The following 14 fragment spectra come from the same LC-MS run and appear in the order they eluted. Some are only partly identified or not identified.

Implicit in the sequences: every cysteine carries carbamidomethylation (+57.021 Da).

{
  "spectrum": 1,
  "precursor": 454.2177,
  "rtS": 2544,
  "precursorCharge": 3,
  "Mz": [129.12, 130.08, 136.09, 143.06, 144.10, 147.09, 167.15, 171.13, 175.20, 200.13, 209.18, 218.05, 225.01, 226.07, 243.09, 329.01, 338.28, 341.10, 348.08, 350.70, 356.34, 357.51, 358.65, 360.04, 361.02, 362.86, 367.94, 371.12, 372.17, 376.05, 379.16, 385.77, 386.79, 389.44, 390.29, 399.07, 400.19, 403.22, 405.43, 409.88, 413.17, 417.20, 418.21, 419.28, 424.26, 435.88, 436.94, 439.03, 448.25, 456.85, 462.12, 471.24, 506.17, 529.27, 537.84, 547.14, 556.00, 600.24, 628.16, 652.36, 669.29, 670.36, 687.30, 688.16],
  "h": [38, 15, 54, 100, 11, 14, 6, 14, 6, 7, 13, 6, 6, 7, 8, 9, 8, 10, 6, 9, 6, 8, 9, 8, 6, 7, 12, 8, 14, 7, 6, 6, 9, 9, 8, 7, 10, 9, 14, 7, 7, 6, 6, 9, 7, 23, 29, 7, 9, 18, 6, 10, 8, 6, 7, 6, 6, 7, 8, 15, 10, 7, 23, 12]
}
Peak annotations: y1-H2O = 129.12, imm(Y) = 136.09, a2 = 143.06, y1 = 147.09, b2 = 171.13, y2-H2O = 200.13, y2 = 218.05, y4 = 403.22, y6-H3PO4 = 600.24, y11^2 = 652.36, y7-H3PO4 = 687.30, y7-H3PO4 isotope = 688.16
Best hit: GLYNKSS(+79.97)QGQAK (uncertain, 55%) / GLYNKS(+79.97)SQGQAK (outside chance, 35%) / GLY(+79.97)NKSSQGQAK (outside chance, 10%)
Same sequence; the site is what is uncertain.

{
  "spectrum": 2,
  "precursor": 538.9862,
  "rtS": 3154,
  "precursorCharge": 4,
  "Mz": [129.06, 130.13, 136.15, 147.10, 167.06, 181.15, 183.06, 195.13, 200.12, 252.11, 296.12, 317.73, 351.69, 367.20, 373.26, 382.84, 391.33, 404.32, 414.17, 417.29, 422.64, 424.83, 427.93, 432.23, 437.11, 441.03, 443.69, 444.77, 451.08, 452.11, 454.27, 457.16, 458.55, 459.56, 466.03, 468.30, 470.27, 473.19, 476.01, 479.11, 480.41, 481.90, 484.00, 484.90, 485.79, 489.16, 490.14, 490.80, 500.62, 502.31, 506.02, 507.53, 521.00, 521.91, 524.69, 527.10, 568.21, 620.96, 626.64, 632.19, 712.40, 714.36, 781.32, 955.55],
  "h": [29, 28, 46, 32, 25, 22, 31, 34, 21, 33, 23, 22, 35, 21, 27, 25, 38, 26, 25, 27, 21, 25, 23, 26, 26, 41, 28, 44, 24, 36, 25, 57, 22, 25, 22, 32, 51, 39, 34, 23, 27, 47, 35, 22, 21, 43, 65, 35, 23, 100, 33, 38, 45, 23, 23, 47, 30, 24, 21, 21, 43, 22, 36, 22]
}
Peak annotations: imm(Y) = 136.15, a2 or y3^2 = 167.06, b4-H3PO4^2 = 183.06, b2 = 195.13, b3 = 296.12, y9^3 = 351.69, b5-H3PO4 or b9-H3PO4^2 = 452.11, y4 = 470.27, b9^2 = 500.62, b10-H3PO4^2 = 502.31, y9^2 = 527.10, y8 = 955.55
Best hit: GHTS(+79.97)SISSYTPNQNEHASR (outside chance, 25%) / GHTSSISSYT(+79.97)PNQNEHASR (outside chance, 25%) / GHTSS(+79.97)ISSYTPNQNEHASR (outside chance, 15%) / GHTSSISSY(+79.97)TPNQNEHASR (outside chance, 15%) / another sequence or form (outside chance, 20%)
Same sequence; the site is what is uncertain.

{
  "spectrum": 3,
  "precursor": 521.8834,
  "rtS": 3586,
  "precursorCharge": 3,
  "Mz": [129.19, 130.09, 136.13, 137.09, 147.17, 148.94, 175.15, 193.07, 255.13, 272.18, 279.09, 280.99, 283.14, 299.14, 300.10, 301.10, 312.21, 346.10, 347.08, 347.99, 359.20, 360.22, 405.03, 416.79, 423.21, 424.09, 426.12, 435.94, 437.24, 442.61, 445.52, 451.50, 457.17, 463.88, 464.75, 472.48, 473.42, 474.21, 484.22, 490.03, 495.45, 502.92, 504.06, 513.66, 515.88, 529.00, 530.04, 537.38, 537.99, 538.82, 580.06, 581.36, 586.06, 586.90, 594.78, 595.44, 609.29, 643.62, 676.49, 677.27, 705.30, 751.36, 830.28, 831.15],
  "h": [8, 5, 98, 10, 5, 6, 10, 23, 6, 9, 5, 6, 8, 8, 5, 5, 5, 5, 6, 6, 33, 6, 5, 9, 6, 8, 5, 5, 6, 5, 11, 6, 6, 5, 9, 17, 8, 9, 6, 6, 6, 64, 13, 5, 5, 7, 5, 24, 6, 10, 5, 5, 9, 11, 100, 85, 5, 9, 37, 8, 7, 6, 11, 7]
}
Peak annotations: imm(Y) = 136.13, y1 = 175.15, y2 = 272.18, y3 = 359.20, y3 isotope = 360.22, y4 = 474.21, y9^2 = 502.92, y10^2 = 586.06, y11^2 = 643.62, y12-H3PO4^2 = 676.49, y7 = 751.36
Best hit: GGYDS(+79.97)PRGGYDSPR (secure, 99%)

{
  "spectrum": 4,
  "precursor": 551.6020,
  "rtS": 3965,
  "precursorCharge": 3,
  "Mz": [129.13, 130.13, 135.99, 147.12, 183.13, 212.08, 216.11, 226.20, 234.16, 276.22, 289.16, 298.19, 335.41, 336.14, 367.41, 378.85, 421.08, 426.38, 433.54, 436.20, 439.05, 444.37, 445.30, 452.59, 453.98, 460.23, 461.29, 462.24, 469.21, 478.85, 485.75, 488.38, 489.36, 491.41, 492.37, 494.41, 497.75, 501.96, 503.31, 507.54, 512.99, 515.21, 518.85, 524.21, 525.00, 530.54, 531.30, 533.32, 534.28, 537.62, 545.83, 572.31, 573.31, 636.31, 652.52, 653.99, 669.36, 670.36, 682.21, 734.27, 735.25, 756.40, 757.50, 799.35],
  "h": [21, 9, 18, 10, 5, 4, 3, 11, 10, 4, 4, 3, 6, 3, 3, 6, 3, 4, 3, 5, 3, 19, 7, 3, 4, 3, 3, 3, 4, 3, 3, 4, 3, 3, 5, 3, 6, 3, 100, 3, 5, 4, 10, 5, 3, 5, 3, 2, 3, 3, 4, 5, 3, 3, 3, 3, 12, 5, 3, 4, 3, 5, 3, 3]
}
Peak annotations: y1-H2O = 129.13, imm(Y) = 135.99, y1 = 147.12, y2-H2O = 216.11, y2 = 234.16, b2 = 276.22, y4 = 444.37, y4 isotope = 445.30, p-H3PO4^3 = 518.85, y5 = 572.31, b6-H3PO4 = 636.31, y6 = 669.36, y6 isotope = 670.36, b6 = 734.27, y7 = 756.40, y7 isotope = 757.50, b7-H3PO4 = 799.35
Best hit: KM(+15.99)S(+79.97)FSGYSPKPISK (favoured, 65%) / KM(+15.99)SFS(+79.97)GYSPKPISK (outside chance, 30%)
Same sequence; the site is what is uncertain.

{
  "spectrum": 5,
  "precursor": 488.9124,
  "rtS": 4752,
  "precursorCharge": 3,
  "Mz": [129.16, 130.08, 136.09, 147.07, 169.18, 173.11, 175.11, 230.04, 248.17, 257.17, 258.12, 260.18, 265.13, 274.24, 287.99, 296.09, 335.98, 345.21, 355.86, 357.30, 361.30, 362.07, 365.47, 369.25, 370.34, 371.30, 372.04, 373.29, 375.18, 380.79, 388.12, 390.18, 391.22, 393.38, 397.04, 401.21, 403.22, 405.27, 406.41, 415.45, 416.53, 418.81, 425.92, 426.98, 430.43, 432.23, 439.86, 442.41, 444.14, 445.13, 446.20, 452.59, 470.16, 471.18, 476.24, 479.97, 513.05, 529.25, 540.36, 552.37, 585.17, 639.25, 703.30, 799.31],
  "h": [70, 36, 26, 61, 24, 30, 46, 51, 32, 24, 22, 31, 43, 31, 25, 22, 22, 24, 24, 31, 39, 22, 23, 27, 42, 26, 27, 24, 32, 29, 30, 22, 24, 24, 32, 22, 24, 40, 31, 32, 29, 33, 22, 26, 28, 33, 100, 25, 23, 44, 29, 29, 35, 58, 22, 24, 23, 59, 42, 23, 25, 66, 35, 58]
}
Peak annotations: y1-H2O = 129.16, y1 = 147.07, b2 = 175.11, y2 = 248.17, y3 = 361.30, b8-H2O^2 = 403.22, y7^2 = 405.27, y4 = 432.23, y5 = 529.25, b6 = 585.17
Best hit: SSSVHSAS(+79.97)LPALTK (uncertain, 60%) / SSS(+79.97)VHSASLPALTK (outside chance, 20%) / SSSVHS(+79.97)ASLPALTK (outside chance, 10%)
Same sequence; the site is what is uncertain.

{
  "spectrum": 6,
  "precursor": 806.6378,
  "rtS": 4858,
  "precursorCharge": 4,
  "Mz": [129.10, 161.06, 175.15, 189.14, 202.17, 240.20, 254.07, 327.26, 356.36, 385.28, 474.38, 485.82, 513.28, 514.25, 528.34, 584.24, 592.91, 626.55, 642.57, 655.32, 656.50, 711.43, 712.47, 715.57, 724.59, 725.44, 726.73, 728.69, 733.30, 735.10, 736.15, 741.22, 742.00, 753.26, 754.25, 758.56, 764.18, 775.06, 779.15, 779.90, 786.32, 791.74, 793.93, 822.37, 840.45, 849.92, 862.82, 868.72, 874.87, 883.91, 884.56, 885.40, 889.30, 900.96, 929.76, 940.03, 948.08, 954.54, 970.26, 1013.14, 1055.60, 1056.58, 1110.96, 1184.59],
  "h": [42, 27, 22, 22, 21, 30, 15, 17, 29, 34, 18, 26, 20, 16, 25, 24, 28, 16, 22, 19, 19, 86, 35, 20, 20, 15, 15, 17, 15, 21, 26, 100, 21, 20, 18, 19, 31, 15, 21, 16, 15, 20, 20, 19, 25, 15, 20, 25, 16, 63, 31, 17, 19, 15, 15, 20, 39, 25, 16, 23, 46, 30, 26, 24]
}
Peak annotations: a2 = 161.06, y1 = 175.15, b2 = 189.14, y6^2 = 356.36, y3 = 385.28, y4 = 513.28, y9^2 = 528.34, y10^2 = 592.91, y11^2 = 642.57, y6 = 711.43, y6 isotope = 712.47, b8 = 736.15, y7 = 840.45, y16^2 = 883.91, y17^2 = 948.08, y8 = 954.54, y9 = 1055.60, y9 isotope = 1056.58, y10 = 1184.59
Best hit: TSNSDGSSTS(+79.97)PVEKPITGDVETNEPTKPIR (uncertain, 55%) / TSNSDGS(+79.97)STSPVEKPITGDVETNEPTKPIR (outside chance, 15%) / TSNSDGSS(+79.97)TSPVEKPITGDVETNEPTKPIR (outside chance, 15%) / TSNSDGSST(+79.97)SPVEKPITGDVETNEPTKPIR (outside chance, 5%)
Same sequence; the site is what is uncertain.

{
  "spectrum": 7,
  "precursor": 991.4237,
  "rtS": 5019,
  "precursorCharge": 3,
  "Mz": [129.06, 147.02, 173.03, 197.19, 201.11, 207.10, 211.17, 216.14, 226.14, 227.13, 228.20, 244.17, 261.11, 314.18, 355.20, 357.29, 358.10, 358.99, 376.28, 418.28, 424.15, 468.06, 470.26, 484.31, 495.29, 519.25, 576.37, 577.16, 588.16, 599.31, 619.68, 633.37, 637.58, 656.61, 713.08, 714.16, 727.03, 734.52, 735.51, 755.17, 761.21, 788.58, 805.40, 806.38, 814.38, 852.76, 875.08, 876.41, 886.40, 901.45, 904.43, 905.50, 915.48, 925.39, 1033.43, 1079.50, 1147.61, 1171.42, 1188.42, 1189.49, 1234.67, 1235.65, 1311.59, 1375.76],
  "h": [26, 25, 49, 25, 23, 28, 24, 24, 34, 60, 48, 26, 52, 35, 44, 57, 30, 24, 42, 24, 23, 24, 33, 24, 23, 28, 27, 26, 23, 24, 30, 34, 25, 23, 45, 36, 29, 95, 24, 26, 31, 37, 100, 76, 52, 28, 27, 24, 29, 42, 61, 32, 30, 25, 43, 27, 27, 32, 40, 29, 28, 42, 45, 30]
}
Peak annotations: a2 = 173.03, b2 = 201.11, y4 = 418.28, y5 = 519.25, y6 = 633.37, y7 = 734.52, y7 isotope = 735.51, y8 = 805.40, y15^2 = 814.38, y9-H2O = 886.40, y9 = 904.43, y9 isotope = 905.50, y10 = 1033.43, y11 = 1147.61, y12 = 1234.67
Best hit: TVPEQENDESDTS(+79.97)PESNEVATNTAATR (favoured, 70%) / TVPEQENDES(+79.97)DTSPESNEVATNTAATR (outside chance, 5%) / TVPEQENDESDT(+79.97)SPESNEVATNTAATR (outside chance, 5%) / another sequence or form (outside chance, 20%)
Same sequence; the site is what is uncertain.

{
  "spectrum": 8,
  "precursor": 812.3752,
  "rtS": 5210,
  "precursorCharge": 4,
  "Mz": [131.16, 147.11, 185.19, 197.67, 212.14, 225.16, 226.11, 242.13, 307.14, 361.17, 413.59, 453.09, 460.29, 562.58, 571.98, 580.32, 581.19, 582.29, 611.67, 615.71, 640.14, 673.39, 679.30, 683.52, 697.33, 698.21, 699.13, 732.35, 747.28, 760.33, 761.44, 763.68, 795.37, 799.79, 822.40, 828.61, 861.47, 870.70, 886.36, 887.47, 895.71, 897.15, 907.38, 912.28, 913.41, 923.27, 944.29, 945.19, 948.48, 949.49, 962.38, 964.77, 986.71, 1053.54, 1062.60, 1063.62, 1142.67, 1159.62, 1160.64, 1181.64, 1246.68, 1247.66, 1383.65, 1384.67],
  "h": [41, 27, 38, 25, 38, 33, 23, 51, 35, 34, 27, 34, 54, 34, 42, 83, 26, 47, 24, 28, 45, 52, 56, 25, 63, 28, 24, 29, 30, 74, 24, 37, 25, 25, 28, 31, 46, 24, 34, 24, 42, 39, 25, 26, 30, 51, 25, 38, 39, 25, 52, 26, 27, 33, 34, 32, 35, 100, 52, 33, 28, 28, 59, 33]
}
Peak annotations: y3 = 361.17, b4 = 453.09, y4 = 460.29, y11^2 = 580.32, b5 = 582.29, y6 = 673.39, b6 or y20^3 = 697.33, y7 = 760.33, y7 isotope = 761.44, y8 = 861.47, b17^2 = 944.29, y9 = 948.48, y9 isotope = 949.49, b9-H3PO4 = 962.38, y10 = 1062.60, y11 = 1159.62, y11 isotope = 1160.64, y12 = 1246.68, y12 isotope = 1247.66
Best hit: EDAHEDPVS(+79.97)PKAGSEEEISPNSTSNVVVSR (probable, 85%) / EDAHEDPVSPKAGS(+79.97)EEEISPNSTSNVVVSR (outside chance, 10%)
Same sequence; the site is what is uncertain.

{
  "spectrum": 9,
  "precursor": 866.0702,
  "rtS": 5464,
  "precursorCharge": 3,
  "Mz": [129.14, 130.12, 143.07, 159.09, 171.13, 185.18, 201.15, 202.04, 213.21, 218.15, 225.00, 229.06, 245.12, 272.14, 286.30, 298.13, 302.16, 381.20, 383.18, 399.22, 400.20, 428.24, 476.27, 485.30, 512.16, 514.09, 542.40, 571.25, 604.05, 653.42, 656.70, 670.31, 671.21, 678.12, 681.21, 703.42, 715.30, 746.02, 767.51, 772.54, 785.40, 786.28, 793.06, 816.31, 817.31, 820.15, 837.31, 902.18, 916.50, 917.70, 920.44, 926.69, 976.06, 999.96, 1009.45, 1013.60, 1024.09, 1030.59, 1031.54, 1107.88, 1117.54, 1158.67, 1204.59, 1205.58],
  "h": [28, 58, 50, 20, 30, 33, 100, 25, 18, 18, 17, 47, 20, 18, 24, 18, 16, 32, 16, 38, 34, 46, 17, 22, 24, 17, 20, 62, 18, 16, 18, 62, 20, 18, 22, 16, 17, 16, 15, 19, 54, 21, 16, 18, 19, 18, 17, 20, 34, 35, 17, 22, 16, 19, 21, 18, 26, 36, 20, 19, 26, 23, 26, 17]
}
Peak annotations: y1-H2O = 129.14, a2 = 201.15, b2 = 229.06, y5^2 or y2-NH3 = 286.30, b3-H2O = 298.13, y3-NH3 = 383.18, b4-H2O = 399.22, b5-H2O = 512.16, y4 = 514.09, y5 = 571.25, y12^2 or y6-NH3 = 653.42, y18^3 = 656.70, y6 = 670.31, y6 isotope = 671.21, y7 = 785.40, y7 isotope = 786.28, y8 = 916.50, b10-H3PO4 = 1009.45, b19^2 = 1013.60, y9 = 1030.59, y9 isotope = 1031.54, y10 = 1117.54, y11 or b11 = 1204.59
Best hit: DLSTLVHSSS(+79.97)PSTSSNMDVGNPRK (outside chance, 30%) / DLS(+79.97)TLVHSSSPSTSSNMDVGNPRK (outside chance, 25%) / DLSTLVHS(+79.97)SSPSTSSNMDVGNPRK (outside chance, 15%) / DLST(+79.97)LVHSSSPSTSSNMDVGNPRK (outside chance, 10%) / another sequence or form (outside chance, 20%)
Same sequence; the site is what is uncertain.

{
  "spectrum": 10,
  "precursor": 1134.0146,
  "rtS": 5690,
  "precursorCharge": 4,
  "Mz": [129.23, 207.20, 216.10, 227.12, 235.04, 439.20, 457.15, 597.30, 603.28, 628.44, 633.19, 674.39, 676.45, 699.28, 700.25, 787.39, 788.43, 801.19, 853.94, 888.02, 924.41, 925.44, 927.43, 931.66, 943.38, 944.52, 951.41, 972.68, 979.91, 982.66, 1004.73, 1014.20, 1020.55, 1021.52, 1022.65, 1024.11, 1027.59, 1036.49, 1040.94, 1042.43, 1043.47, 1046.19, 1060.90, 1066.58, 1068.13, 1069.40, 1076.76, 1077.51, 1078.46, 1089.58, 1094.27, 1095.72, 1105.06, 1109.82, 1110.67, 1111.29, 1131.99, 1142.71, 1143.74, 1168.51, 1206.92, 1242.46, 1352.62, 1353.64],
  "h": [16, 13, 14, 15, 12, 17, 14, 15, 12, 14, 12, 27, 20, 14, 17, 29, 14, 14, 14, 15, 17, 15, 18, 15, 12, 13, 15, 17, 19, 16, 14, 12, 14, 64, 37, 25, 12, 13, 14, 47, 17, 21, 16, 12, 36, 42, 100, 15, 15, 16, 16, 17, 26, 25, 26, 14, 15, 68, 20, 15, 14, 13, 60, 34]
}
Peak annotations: b2-H3PO4 = 227.12, b4-H3PO4 = 457.15, y5 = 603.28, y11^2 = 628.44, y6 = 674.39, b6-H3PO4 = 700.25, y7 = 787.39, y7 isotope = 788.43, y8 = 924.41, b16-H3PO4^2 = 927.43, b8-H3PO4 = 943.38, y9 = 1021.52, y9 isotope = 1022.65, b9-H3PO4 = 1042.43, b9-H3PO4 isotope = 1043.47, y20^2 = 1076.76, p-H3PO4^4 = 1109.82, y21-H2O^2 or y31^3 = 1131.99, b20-H3PO4^2 = 1142.71, y10 = 1168.51, y12 = 1352.62, y12 isotope = 1353.64
Best hit: (+42.01)-S(+79.97)DTEKDKDVPM(+15.99)VDSHEATEEPPTTSTNTPSFPHLAQEQAK (uncertain, 60%) / (+42.01)-SDT(+79.97)EKDKDVPM(+15.99)VDSHEATEEPPTTSTNTPSFPHLAQEQAK (outside chance, 10%) / (+42.01)-SDTEKDKDVPM(+15.99)VDSHEATEEPPTTSTNT(+79.97)PSFPHLAQEQAK (outside chance, 5%) / another sequence or form (outside chance, 25%)
Same sequence; the site is what is uncertain.

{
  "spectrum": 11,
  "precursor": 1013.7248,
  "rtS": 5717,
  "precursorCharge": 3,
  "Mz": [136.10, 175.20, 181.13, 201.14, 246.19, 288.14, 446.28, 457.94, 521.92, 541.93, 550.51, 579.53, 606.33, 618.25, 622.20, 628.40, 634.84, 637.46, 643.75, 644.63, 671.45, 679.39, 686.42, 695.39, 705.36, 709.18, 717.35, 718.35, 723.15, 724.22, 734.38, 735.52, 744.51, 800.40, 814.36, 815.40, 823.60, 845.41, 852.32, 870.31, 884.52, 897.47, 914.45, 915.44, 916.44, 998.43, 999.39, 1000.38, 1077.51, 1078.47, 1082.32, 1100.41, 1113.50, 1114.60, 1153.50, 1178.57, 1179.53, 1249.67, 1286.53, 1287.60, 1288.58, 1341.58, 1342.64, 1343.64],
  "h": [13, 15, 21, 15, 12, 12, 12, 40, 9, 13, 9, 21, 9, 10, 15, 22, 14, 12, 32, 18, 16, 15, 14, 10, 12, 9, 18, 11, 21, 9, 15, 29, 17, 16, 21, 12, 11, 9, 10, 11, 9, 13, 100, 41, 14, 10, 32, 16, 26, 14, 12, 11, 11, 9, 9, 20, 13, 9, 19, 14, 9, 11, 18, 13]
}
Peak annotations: y1 = 175.20, y2 = 246.19, y10^2 = 606.33, y5 = 618.25, b11^2 = 637.46, b6-H3PO4 = 686.42, b13-H3PO4^2 = 695.39, y6 = 717.35, y6 isotope = 718.35, b13-H2O^2 = 735.52, b13^2 = 744.51, b15-H3PO4^2 = 800.40, y7 = 814.36, y7 isotope = 815.40, y9-H3PO4 = 998.43, y17^2 = 999.39, y10-H3PO4 or b19^2 = 1113.50, y12-H3PO4 = 1341.58, y11 = 1342.64, y11 isotope = 1343.64
Best hit: ES(+79.97)VHNHSDGDDVDIPMDDS(+79.97)PVNEEAR (uncertain, 55%) / ESVHNHS(+79.97)DGDDVDIPMDDS(+79.97)PVNEEAR (outside chance, 35%) / ES(+79.97)VHNHS(+79.97)DGDDVDIPMDDSPVNEEAR (outside chance, 10%)
Same sequence; the site is what is uncertain.

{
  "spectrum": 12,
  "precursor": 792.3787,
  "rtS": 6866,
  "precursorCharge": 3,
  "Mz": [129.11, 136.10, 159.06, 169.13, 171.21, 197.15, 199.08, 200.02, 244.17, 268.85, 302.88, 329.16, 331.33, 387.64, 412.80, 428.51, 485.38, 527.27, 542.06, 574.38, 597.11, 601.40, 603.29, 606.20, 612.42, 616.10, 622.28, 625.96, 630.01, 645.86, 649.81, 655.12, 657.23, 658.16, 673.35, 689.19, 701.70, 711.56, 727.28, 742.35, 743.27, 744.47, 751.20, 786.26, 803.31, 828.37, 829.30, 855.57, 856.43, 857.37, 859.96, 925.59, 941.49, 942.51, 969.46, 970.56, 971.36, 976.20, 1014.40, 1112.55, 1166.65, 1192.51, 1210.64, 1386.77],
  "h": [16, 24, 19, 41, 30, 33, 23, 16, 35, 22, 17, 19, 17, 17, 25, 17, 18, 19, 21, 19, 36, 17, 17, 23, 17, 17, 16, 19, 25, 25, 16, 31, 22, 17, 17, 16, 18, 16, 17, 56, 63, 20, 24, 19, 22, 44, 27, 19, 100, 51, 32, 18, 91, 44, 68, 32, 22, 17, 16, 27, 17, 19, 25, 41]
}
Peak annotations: a1 or y1-H2O = 129.11, b2^2 = 136.10, y2 = 244.17, y3 = 331.33, b9^2 = 485.38, b11-H2O^2 = 574.38, y11^2 or y12-H3PO4^2 = 606.20, y12^2 = 655.12, b14-H3PO4^2 = 689.19, y14-H3PO4^2 = 711.56, b7 = 743.27, y8-H3PO4 = 803.31, b8 = 856.43, b8 isotope = 857.37, b9 = 969.46, b9 isotope = 970.56
Best hit: RNQSSLGLIPVAS(+79.97)ATS(+79.97)NTSSPK (outside chance, 20%) / RNQSSLGLIPVAS(+79.97)ATSNTS(+79.97)SPK (outside chance, 15%) / RNQSSLGLIPVAS(+79.97)ATSNT(+79.97)SSPK (outside chance, 10%) / RNQSSLGLIPVAS(+79.97)AT(+79.97)SNTSSPK (outside chance, 10%) / another sequence or form (uncertain, 45%)
Same sequence; the site is what is uncertain.

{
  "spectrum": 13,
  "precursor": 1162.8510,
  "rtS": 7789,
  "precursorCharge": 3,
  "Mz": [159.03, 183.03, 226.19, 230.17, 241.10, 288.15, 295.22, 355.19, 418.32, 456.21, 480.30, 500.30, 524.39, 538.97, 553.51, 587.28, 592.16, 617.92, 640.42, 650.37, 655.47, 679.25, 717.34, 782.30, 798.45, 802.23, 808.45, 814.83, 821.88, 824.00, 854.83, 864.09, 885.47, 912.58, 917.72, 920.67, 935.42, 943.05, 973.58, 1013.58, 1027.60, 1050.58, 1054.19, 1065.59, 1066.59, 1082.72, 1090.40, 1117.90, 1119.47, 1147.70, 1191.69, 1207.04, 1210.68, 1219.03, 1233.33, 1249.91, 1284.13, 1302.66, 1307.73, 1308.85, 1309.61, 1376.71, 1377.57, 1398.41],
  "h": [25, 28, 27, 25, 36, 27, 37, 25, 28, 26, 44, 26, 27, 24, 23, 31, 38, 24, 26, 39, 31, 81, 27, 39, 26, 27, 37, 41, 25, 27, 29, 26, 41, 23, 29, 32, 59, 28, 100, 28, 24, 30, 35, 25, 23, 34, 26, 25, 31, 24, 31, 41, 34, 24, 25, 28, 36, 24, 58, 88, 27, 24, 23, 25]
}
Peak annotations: imm(W) = 159.03, a2 = 230.17, b2-NH3 or y4^2 = 241.10, y4 = 480.30, y6 = 679.25, y13^2 = 802.23, y8 = 935.42, b15^2 = 943.05, y17-H2O^2 = 1027.60, y9-NH3 = 1065.59, y9 = 1082.72, b17^2 or b18-H3PO4^2 = 1090.40, y10 = 1210.68, y11 = 1307.73, y12-H3PO4 = 1376.71, y12-H3PO4 isotope = 1377.57
Best hit: QET(+79.97)WM(+15.99)TSPKETQDLLQS(+79.97)PQFQQAQTFGR (outside chance, 30%) / QET(+79.97)WM(+15.99)TS(+79.97)PKETQDLLQSPQFQQAQTFGR (outside chance, 20%) / QETWM(+15.99)TS(+79.97)PKETQDLLQS(+79.97)PQFQQAQTFGR (outside chance, 15%) / another sequence or form (outside chance, 35%)
Same sequence; the site is what is uncertain.

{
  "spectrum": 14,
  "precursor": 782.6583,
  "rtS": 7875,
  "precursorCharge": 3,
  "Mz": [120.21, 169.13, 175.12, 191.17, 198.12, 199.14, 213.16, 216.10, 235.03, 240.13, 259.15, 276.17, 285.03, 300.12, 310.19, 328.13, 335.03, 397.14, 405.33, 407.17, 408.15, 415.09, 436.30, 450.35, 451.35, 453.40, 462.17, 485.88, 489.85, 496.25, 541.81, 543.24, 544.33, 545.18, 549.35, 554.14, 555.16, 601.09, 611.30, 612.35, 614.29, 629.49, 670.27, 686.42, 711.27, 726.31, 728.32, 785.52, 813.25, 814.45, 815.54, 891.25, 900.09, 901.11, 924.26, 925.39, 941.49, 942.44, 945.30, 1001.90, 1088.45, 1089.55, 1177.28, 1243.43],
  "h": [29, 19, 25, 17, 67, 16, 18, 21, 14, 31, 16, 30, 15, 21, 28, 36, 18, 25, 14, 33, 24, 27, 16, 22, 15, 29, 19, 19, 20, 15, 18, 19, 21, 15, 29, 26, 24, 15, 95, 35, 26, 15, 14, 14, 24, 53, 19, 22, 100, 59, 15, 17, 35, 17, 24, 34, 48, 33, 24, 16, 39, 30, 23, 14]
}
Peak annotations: imm(F) = 120.21, y1 = 175.12, b3-H2O = 198.12, b3 = 216.10, y2-NH3 = 259.15, y2 = 276.17, y3 = 407.17, y4 = 554.14, y5 = 611.30, y5 isotope = 612.35, y6 = 726.31, y13^2 = 785.52, y7 = 813.25, y7 isotope = 814.45, y16-H3PO4^2 or y15^2 = 900.09, y8 = 941.49, y8 isotope = 942.44, y9 = 1088.45, y9 isotope = 1089.55
Best hit: GSAFSPDDS(+79.97)VSQFQSDGFMTR (uncertain, 50%) / GSAFSPDDSVS(+79.97)QFQSDGFMTR (outside chance, 25%) / GSAFS(+79.97)PDDSVSQFQSDGFMTR (outside chance, 25%)
Same sequence; the site is what is uncertain.

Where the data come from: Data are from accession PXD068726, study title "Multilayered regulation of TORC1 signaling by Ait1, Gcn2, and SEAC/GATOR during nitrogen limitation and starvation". The sample was prepared from Saccharomyces cerevisiae. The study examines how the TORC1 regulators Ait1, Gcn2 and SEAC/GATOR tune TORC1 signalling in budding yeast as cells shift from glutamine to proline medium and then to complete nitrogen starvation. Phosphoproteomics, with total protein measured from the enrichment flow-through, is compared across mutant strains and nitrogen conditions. Enzyme used for proteolysis: trypsin. Note that the instrument was Orbitrap Fusion Lumos. MS2 resolution: low (0.5 m/z tolerance).